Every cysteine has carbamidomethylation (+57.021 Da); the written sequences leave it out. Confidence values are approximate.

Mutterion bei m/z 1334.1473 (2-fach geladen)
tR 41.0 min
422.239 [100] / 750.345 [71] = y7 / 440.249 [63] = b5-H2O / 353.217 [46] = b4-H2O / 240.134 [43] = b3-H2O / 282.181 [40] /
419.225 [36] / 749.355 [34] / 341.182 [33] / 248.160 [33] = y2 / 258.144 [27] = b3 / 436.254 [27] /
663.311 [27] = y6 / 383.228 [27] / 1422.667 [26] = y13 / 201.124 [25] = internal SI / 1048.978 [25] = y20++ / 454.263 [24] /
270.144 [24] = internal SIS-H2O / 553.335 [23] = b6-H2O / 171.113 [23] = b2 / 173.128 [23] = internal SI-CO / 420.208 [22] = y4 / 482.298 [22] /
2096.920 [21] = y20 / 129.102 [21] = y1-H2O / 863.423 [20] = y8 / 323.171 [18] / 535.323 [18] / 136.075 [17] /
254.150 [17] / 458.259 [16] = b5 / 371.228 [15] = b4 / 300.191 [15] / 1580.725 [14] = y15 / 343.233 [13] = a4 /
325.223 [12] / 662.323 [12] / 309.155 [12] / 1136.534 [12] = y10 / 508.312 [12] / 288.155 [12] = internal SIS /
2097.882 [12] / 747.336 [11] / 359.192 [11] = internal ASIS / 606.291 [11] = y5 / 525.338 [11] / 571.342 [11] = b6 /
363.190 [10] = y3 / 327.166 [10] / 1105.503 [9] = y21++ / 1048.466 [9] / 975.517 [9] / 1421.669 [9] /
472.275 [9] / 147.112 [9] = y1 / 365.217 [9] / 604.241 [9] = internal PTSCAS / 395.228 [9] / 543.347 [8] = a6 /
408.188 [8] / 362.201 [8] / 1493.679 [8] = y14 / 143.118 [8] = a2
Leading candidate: VASISLPTSCASAGTQCLISGWGN[Deamidated]TK
How sure: probable, 90%
Alternatives: nothing close
PTMs: deamidation on N24
Matched intensity: 56%
Bond coverage: 17 of 25
From protein: Serine protease 1 (PRSS1, P00760)
Residues: 123-148
Taxon: Bos taurus
Neutral mass: 2666.280 Da

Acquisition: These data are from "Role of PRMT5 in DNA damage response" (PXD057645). Sampled organism(s): Homo sapiens. Recorded for this sample: treatment: untreated. The digestion used trypsin. Which instrument and fragmentation? Orbitrap Exploris 240 and HCD.